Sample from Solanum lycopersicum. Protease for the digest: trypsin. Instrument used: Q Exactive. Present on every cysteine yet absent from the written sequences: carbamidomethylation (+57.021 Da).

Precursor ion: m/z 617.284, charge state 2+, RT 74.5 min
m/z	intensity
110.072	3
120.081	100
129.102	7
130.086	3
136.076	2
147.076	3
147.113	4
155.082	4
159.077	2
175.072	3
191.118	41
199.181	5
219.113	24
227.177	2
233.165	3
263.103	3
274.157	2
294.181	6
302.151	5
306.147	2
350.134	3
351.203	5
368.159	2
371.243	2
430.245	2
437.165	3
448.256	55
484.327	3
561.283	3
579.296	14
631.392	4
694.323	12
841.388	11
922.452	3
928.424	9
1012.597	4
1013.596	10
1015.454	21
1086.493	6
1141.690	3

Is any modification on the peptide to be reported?
Nope.

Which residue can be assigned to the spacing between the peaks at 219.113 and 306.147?
With a residue mass of 87.032, serine (S) matches the gap of 87.034.

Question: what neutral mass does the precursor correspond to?
That works out to 1232.553 Da: (m/z − 1.00728) × 2.

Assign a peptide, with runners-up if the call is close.
FASSFDMPGFK 0.99

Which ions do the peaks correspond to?
- 147.113: y1
- 294.181: y2
- 351.203: y3
- 448.256: y4
- 579.296: y5
- 694.323: y6
- 841.388: y7
- 928.424: y8
- 1015.454: y9
- 1086.493: y10
- 219.113: b2
- 306.147: b3
- 129.102: y1-H2O
- 130.086: y1-NH3
- 430.245: y4-H2O
- 191.118: a2
- 147.076: internal SS-CO
- 155.082: internal PG
- 159.077: internal AS
- 175.072: internal SS
- 263.103: internal FD
- 302.151: internal PGF
- 350.134: internal SFD
- 437.165: internal SSFD
- 120.081: immonium F
Apparently also in the isolation window: ILETHLKPGNLFIVPR/3 at m/z 616.37, with b2 227.177, y3 371.243, y4 484.327, y5 631.392, y9 1012.597